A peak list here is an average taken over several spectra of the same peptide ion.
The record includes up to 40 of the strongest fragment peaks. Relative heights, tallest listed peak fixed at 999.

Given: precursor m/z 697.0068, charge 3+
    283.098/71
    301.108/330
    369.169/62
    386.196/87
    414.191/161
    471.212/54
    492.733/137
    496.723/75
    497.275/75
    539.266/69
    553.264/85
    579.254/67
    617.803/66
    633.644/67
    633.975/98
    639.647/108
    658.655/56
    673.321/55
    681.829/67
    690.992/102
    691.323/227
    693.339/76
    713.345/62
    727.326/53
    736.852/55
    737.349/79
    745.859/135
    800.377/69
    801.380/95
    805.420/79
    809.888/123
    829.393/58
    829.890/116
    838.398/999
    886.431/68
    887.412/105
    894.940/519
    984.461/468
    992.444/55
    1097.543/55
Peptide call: N(deam)GQLGQQQHLPSSTDGHGVK
Conf.: highly likely, 95%
Modifications: deamidation on N1; Formula: C86H137N29O32; Calculated monoisotopic mass: 2087.9984 Da; Share of listed intensity explained: 90%; Cleavages seen: 14 of 19
Peak labels:
y5 497.275
y7 +TD 713.345
y8 +S 800.377
y9 +S 887.412
y10 +P 984.461
y10^2+ 492.733
y11 +L 1097.543
y12^2+ +H 617.803
y13^2+ +Q 681.829
y14^2+ +Q 745.859
y15^2+ +Q 809.888
y16^2+ +G 838.398
y17^2+ +L 894.940
y18^3+ +Q 639.647
y19^3+ +G 658.655
b3 +N(deam)GQ 301.108
b4 +L 414.191
b5 +G 471.212
b7 +QQ 727.326
b9 +QH 992.444
b9^2+ 496.723
b10^2+ +L 553.264
y13-NH3^2+ 673.321
y14-H2O^2+ 736.852
y14-NH3^2+ 737.349
y15-NH3^2+ 801.380
y16-H2O^2+ 829.393
y16-NH3^2+ 829.890
y17-NH3^2+ 886.431
b3-H2O 283.098
a4 386.196
precursor-H2O^3+ 690.992
precursor-NH3^3+ 691.323

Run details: Species of origin: Zea mays. Fragmentation: CID.